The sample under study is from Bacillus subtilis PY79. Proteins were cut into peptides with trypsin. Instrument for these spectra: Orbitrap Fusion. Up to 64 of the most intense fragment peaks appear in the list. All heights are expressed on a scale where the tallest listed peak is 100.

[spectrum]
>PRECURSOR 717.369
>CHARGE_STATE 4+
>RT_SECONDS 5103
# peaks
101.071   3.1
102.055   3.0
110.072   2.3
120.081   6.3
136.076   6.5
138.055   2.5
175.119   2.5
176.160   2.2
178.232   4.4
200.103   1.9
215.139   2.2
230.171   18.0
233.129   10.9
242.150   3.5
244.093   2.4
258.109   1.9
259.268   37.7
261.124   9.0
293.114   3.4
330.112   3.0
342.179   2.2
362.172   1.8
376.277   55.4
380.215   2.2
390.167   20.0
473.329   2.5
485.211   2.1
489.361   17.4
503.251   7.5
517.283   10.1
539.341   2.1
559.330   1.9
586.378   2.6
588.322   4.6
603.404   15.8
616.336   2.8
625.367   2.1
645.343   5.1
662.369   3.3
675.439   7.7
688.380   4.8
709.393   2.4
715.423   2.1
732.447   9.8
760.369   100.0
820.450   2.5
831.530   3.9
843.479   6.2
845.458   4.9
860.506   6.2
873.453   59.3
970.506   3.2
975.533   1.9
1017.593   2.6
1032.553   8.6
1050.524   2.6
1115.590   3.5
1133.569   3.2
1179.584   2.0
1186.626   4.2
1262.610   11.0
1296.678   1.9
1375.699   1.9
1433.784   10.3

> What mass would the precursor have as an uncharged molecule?
Applying (m/z − 1.00728) × 4 yields 2865.447 Da.

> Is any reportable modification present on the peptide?
Yes. Modification entry: a TMT 6/10/11-plex tag on the N-terminus, oxidation on M15 and a TMT 6/10/11-plex tag on K22.

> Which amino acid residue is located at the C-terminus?
K (lysine).

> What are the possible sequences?
[TMT6plex]-TGEAGDLPYEILQAM[Oxidation]GDQENIK[TMT6plex]
Assignment confidence: 99%

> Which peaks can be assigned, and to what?
101.07 immonium Q | 102.06 immonium E | 136.08 immonium Y | 200.10 QA internal | 230.17 cleaved tag | 233.13 PY-CO internal | 242.15 LQ internal | 244.09 DQ internal | 258.11 QE internal | 261.12 PY internal | 293.11 YE internal | 376.28 y1+ | 390.17 PYE internal | 489.36 y2+ | 503.25 LPYE internal | 517.28 b3+ | 586.38 y3-NH3+ | 588.32 b4+ | 603.40 y3+ | 616.34 PYEIL internal | 645.34 b5+ | 715.42 y4-NH3+ | 732.45 y4+ | 760.37 b6+ | 843.48 y5-NH3+ | 845.46 a7+ | 860.51 y5+ | 873.45 b7+ | 970.51 b8+ | 975.53 y6+ | 1032.55 y7+ | 1115.59 y8-CH4SO+ | 1133.57 b9+ | 1179.58 y8+ | 1186.63 y9-CH4SO+ | 1262.61 b10+ | 1375.70 b11+

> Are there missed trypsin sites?
None present.

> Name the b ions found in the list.
b3, b4, b5, b6, b7, b8, b9, b10 and b11.

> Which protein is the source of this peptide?
PTS system glucose-specific EIICBA component (ptsG, P20166), residues 435 to 456.

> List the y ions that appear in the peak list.
y1, y2, y3, y4, y5, y6, y7 and y8.